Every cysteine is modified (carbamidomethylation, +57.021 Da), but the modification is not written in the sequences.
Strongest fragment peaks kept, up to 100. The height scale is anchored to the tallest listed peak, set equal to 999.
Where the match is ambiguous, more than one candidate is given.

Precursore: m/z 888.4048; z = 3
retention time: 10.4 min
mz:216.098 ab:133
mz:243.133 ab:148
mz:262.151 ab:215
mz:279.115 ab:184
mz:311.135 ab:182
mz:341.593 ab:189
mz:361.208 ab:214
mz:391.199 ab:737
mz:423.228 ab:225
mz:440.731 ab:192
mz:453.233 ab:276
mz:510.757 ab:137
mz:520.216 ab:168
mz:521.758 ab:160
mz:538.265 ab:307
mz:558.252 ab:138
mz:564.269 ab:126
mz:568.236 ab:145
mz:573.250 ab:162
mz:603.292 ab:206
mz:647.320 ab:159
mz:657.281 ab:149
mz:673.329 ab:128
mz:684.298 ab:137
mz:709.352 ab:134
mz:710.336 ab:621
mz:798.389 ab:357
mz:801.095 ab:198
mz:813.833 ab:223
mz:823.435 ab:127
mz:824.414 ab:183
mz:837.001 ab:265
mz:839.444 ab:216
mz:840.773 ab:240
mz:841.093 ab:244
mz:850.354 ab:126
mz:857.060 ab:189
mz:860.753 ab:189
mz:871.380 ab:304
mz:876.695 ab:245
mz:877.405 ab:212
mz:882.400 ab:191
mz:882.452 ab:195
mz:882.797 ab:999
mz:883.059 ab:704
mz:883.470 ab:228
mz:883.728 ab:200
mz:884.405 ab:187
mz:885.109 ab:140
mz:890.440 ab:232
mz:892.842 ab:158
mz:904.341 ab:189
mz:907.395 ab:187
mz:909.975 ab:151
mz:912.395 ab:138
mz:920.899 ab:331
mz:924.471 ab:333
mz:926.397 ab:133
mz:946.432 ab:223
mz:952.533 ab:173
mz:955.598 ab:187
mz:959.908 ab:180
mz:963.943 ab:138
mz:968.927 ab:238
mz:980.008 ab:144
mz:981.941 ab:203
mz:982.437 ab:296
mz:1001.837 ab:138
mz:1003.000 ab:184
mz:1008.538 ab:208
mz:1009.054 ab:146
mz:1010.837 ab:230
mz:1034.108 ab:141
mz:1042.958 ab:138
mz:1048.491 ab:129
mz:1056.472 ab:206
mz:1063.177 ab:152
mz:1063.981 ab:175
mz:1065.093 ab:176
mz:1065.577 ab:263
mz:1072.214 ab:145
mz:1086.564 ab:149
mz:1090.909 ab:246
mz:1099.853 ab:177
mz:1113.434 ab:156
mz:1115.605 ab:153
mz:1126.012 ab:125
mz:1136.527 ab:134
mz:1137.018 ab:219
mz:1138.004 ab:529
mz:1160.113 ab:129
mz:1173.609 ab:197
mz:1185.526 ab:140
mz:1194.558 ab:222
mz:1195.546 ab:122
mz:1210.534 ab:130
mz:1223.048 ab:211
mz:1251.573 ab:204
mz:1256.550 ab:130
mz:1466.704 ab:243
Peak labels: 361.208: y3, 391.199: b3, 510.757: y9-H2O^2, 538.265: b4, 684.298: b5-NH3, 710.336: y6, 823.435: y7, 882.400: prec-H2O^3, 912.395: b16-NH3^2, 920.899: b16^2, 924.471: y8, 968.927: b17-NH3^2, 981.941: y18^2, 982.437: y18^2 isotope, 1137.018: y20^2
Peptide: YNIFYLMHGGGENENTIFSN(deam)DVK
Certainty: toss-up
Measured neutral mass: 2662.193 Da

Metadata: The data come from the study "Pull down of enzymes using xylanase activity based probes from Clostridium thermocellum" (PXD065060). The sample comes from Acetivibrio thermocellus DSM 2360. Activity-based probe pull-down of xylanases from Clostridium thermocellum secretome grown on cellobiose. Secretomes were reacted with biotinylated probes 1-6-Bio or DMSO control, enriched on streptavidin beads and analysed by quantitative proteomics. Sample conditions: strain: DSM 2360; material: secretome; medium: MTC medium with cellobiose. Digestion: trypsin. Acquisition was done on timsTOF HT.